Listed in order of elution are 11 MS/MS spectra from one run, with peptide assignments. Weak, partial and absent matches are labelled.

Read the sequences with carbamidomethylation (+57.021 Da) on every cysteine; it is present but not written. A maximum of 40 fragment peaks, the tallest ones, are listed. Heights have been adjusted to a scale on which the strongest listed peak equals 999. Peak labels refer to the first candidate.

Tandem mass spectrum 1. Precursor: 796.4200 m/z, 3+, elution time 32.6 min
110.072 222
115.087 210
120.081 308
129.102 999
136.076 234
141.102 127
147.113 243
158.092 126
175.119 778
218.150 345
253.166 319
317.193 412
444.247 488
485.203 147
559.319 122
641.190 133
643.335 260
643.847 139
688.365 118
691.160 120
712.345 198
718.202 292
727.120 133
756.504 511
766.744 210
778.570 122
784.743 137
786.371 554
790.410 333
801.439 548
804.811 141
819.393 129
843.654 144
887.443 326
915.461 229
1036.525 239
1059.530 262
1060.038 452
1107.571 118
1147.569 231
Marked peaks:
- 175.119: y1 +R
- 317.193: y3 +AA
- 559.319: y5 +LE
- 688.365: y6 +E
- 887.443: y8 +QA
- 801.439: y14++
- 1059.530: y19++
- 786.371: b7
- 158.092: y1-NH3
- 253.166: b2-NH3
- 790.410: p-H2O+++
- 1060.038: y19++ M+1
Suggested sequence: IRSNAEDTLRSKEQAELEAAR [90%]
Modified residues: none
Protein: Plectin (PLEC, Q15149)

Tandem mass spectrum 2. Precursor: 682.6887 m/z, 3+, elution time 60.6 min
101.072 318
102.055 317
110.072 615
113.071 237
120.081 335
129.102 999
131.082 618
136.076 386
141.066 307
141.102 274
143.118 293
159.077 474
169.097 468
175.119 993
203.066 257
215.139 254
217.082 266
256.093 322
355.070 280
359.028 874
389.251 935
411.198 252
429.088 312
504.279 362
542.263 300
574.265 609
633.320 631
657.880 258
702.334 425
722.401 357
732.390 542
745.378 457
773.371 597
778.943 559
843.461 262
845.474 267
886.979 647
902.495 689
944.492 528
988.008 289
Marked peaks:
- 175.119: y1 +R
- 389.251: y3 +TL
- 504.279: y4 +D
- 633.320: y5 +E
- 732.390: y6 +V
- 845.474: y7 +L
- 902.495: y8 +G
- 657.880: y11++ +RQK
- 722.401: y12++ +E
- 778.943: y13++ +L
- 843.461: y14++ +E
- 886.979: y15++ +S
- 944.492: y16++ +D
- 988.008: y17++ +S
- 159.077: b2 +AS
- 141.066: b2-H2O
- 256.093: b3-H2O
- 131.082: a2
- 203.066: internal SD
- 215.139: internal TL
- 217.082: internal SE
- 101.072: imm(Q)
- 102.055: imm(E)
Suggested sequence: ASDSELERQKGLVEDTLR [99%]
Modified residues: none
Protein: Plectin (PLEC, Q15149)

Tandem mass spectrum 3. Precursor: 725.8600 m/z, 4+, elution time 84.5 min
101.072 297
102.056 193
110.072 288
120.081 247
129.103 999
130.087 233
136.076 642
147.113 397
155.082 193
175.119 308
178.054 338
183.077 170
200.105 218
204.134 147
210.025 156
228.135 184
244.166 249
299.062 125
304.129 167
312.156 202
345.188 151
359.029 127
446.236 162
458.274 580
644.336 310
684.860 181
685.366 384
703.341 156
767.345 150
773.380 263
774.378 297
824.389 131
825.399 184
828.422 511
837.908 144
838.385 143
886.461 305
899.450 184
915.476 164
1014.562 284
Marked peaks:
- 175.119: y1 +R
- 644.336: y6
- 773.380: y7 +E
- 886.461: y8 +L
- 1014.562: y9 +K
- 345.188: b3 +STR
- 458.274: b4 +I
- 828.422: b8
- 899.450: b9 +A
- 101.072: imm(Q)
- 102.056: imm(E)
- 774.378: y7 M+1
Suggested sequence: STRIPGTDAQAQAEDMNVKLEGEPSVR via the M+1 peak [55%]; STRIPGTDAQAQAEDMN(deam)VKLEGEPSVR [30%]
Protein: Mitotic deacetylase-associated SANT domain protein (MIDEAS, Q6PJG2)

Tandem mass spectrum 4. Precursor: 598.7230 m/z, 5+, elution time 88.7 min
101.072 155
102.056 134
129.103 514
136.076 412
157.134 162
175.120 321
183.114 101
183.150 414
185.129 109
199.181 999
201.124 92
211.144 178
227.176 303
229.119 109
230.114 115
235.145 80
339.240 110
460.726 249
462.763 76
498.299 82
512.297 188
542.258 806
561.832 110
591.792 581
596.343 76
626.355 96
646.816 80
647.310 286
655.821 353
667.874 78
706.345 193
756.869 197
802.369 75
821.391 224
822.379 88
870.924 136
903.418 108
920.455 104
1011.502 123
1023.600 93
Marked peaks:
- 175.120: y1 +R
- 460.726: y7++
- 542.258: y8++ +Y
- 591.792: y9++ +V
- 655.821: y10++ +Q
- 706.345: y11++ +T
- 756.869: y12++ +T
- 821.391: y13++ +E
- 870.924: y14++ +V
- 227.176: b2 +LL
- 802.369: y6-NH3
- 903.418: y7-NH3
- 646.816: y10-H2O++
- 647.310: y10-NH3++
- 1011.502: y17-H2O++
- 199.181: a2
- 183.150: internal LP-CO
- 201.124: internal EV-CO
- 211.144: internal LP
- 229.119: internal EV
- 230.114: internal TQ
- 339.240: internal PLK
- 596.343: internal PLKGAE
- 101.072: imm(Q)
- 102.056: imm(E)
- 136.076: imm(Y)
Suggested sequence: LLPLKGAEKAEVVETTQVYTEEETRR [90%]
Modified residues: none
Protein: Plectin (PLEC, Q15149)

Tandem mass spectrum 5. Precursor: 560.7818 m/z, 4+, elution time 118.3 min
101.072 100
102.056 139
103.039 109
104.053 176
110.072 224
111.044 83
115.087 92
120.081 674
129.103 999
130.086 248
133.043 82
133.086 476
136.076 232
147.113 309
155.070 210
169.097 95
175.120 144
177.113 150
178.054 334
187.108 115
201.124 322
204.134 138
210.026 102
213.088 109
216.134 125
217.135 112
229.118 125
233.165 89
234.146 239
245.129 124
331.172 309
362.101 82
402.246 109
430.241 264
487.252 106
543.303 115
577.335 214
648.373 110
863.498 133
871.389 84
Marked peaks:
- 147.113: y1 +K
- 234.146: y2 +S
- 577.335: y5 +PFV
- 648.373: y6 +A
- 863.498: y8 +SK
- 331.172: b3 +SSR
- 430.241: b4 +V
- 871.389: b8
- 129.103: y1-H2O
- 130.086: y1-NH3
- 216.134: y2-H2O
- 402.246: a4
- 362.101: internal DDM
- 104.053: imm(M)
- 120.081: imm(F)
Suggested sequence: SSRVPNDDMDIFSKAPFVSK [90%]
Modified residues: none
Protein: Uncharacterized protein FLJ45252 (Q6ZSR9)

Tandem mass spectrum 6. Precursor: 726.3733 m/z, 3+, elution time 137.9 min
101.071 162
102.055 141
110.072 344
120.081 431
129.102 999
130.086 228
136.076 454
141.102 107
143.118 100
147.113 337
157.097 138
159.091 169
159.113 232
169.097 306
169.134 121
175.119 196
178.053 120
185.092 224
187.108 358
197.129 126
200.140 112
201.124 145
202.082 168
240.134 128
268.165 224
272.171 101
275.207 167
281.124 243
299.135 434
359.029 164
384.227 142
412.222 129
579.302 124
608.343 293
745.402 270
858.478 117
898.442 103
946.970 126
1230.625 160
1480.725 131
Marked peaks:
- 147.113: y1 +K
- 275.207: y2 +K
- 608.343: y5 +GFE
- 745.402: y6 +H
- 858.478: y7 +L
- 1230.625: y10 +GEW
- 1480.725: y12 +SY
- 187.108: b2 +VS
- 129.102: y1-H2O
- 130.086: y1-NH3
- 169.097: b2-H2O
- 268.165: b3-H2O
- 159.113: a2
- 157.097: internal PS-CO
- 169.134: internal VP-CO
- 185.092: internal PS
- 197.129: internal VP
- 201.124: internal LS
- 202.082: internal SN
- 281.124: internal PSN-H2O
- 299.135: internal PSN
- 412.222: internal PSNL
- 102.055: imm(E)
- 110.072: imm(H)
- 120.081: imm(F)
- 136.076: imm(Y)
- 159.091: imm(W)
Suggested sequence: VSVPSNLSYGEWLHGFEKK [90%]
Modified residues: none
Protein: Kinectin (KTN1, Q86UP2)

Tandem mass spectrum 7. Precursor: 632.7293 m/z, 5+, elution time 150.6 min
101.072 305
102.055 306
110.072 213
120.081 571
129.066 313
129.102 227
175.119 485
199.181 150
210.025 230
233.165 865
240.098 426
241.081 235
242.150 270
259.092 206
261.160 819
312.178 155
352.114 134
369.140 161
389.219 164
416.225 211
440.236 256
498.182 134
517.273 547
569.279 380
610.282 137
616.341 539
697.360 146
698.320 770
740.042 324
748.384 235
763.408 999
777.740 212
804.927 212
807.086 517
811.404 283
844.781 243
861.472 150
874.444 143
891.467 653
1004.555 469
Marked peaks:
- 175.119: y1 +R
- 312.178: y2 +H
- 440.236: y3 +Q
- 569.279: y4 +E
- 698.320: y5 +E
- 811.404: y6 +L
- 389.219: y9+++ +LQL
- 807.086: y19+++
- 844.781: y20+++ +L
- 240.098: b2-NH3
- 369.140: b3-NH3
- 498.182: b4-NH3
- 610.282: b5-H2O
- 101.072: a1
- 102.055: imm(E)
- 110.072: imm(H)
Suggested sequence: QQEELLAEENQRLREQLQLLEEQHR [90%]
Modified residues: none
Protein: Plectin (PLEC, Q15149)

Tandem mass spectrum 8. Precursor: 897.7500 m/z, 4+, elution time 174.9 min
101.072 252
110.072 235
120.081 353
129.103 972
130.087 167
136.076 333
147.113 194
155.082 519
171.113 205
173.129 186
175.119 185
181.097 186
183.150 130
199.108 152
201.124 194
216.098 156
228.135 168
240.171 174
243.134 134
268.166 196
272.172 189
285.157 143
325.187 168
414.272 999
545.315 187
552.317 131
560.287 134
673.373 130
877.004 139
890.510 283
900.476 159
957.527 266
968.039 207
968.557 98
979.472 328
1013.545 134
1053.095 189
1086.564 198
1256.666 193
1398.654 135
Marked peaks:
- 147.113: y1 +K
- 414.272: y4 +PGI
- 545.315: y5 +M
- 673.373: y6 +Q
- 957.527: y9 +GNL
- 1086.564: y10 +E
- 1256.666: y12 +GL
- 900.476: b10
- 890.510: b20++
- 129.103: y1-H2O
- 130.087: y1-NH3
- 268.166: b3-NH3
- 228.135: internal GGL
- 285.157: internal GVQ
- 325.187: internal GGLP
- 552.317: internal PGIGVQ
- 101.072: imm(Q)
Suggested sequence: VKGSLGATGEIKGPTVGGGLPGIGVQGLEGNLQMPGIK via the M+1 peak [90%]
Modified residues: none
Protein: Neuroblast differentiation-associated protein AHNAK (AHNAK, Q09666)

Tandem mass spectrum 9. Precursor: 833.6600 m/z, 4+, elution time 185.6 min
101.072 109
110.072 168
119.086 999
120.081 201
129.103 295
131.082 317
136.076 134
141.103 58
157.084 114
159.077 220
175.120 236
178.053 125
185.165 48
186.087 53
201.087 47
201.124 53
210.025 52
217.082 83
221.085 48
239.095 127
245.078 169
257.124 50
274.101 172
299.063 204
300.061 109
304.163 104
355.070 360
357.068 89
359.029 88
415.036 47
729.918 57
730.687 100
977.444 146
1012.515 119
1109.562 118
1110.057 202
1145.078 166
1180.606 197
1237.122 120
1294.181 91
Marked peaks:
- 175.120: y1 +R
- 304.163: y2 +E
- 729.918: y12++
- 1012.515: y17++
- 1109.562: y19++ +GH
- 1145.078: y20++ +A
- 1180.606: y21++ +A
- 1237.122: y22++ +L
- 159.077: b2 +SA
- 274.101: b3 +D
- 131.082: a2
- 257.124: internal GQA
- 101.072: imm(Q)
- 110.072: imm(H)
- 136.076: imm(Y)
- 1110.057: y19++ M+1
Suggested sequence: SADESGQALLAAGHYASDEVREKLTVLSEER [90%]
Modified residues: none
Protein: Spectrin alpha chain, non-erythrocytic 1 (SPTAN1, Q13813)

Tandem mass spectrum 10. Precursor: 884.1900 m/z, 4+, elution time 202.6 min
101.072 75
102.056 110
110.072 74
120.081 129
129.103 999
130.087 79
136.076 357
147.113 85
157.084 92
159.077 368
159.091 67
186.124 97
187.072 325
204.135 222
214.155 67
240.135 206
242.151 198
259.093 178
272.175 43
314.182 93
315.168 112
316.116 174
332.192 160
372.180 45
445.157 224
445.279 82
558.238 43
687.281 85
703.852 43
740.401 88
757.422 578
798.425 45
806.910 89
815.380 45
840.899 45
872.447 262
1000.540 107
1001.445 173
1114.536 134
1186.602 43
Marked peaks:
- 147.113: y1 +K
- 204.135: y2 +G
- 332.192: y3 +Q
- 445.279: y4 +L
- 757.422: y7 +PTN
- 872.447: y8 +D
- 1000.540: y9 +K
- 703.852: y12++ +ENY
- 187.072: b2 +DA
- 316.116: b3 +E
- 445.157: b4 +E
- 558.238: b5 +L
- 687.281: b6 +E
- 815.380: b7 +K
- 1001.445: b8 +W
- 1114.536: b9 +I
- 806.910: b13++
- 129.103: y1-H2O
- 130.087: y1-NH3
- 186.124: y2-H2O
- 314.182: y3-H2O
- 315.168: y3-NH3
- 740.401: y7-NH3
- 159.077: a2
- 214.155: internal IQ-CO
- 242.151: internal IQ
- 259.093: internal EE
- 372.180: internal EEL
- 101.072: imm(Q)
- 102.056: imm(E)
- 136.076: imm(Y)
- 159.091: imm(W)
Suggested sequence: DAEELEKWIQEKLQIASDENYKDPTNLQGK via the M+1 peak [60%]; DAEELEKWIQEKLQIASDEN(deam)YKDPTNLQGK [10%]; DAEELEKWIQEKLQ(deam)IASDENYKDPTNLQGK [10%]
Protein: Spectrin alpha chain, non-erythrocytic 1 (SPTAN1, Q13813)

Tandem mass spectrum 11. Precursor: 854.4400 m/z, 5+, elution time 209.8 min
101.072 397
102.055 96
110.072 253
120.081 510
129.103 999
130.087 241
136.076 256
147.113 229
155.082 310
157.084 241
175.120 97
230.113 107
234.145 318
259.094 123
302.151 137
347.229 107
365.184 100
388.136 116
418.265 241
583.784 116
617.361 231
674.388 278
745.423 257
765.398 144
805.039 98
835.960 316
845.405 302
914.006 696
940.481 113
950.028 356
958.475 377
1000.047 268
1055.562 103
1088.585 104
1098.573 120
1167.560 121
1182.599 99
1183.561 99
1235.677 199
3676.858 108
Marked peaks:
- 147.113: y1 +K
- 234.145: y2 +S
- 347.229: y3 +L
- 418.265: y4 +A
- 617.361: y6 +AQ
- 745.423: y7 +Q
- 835.960: y14++
- 914.006: y16++ +GV
- 1000.047: y18++ +TA
- 845.405: b7
- 958.475: b8 +L
- 129.103: y1-H2O
- 130.087: y1-NH3
- 1055.562: y19-NH3++
- 155.082: internal PG
- 230.113: internal TQ
- 259.094: internal EE
- 302.151: internal PGF
- 388.136: internal EEE
- 101.072: imm(Q)
- 102.055: imm(E)
- 110.072: imm(H)
- 120.081: imm(F)
Suggested sequence: LKEEEESLPGFVN(deam)LHSTETQTAGVIDRWELLQAQALSK [50%]; LKEEEESLPGFVNLHSTETQ(deam)TAGVIDRWELLQAQALSK [35%]
Same sequence; the site is what is uncertain.
Protein: Nesprin-1 (SYNE1, Q8NF91)

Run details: The sample comes from Homo sapiens. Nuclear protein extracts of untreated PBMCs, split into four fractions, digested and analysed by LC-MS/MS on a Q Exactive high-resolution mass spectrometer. Experimental condition: material: peripheral blood mononuclear cells; treatment: untreated control; extract: nuclear proteins; method: Q Exactive LC-MS/MS. The digesting enzyme was trypsin. Fragmentation was carried out by HCD.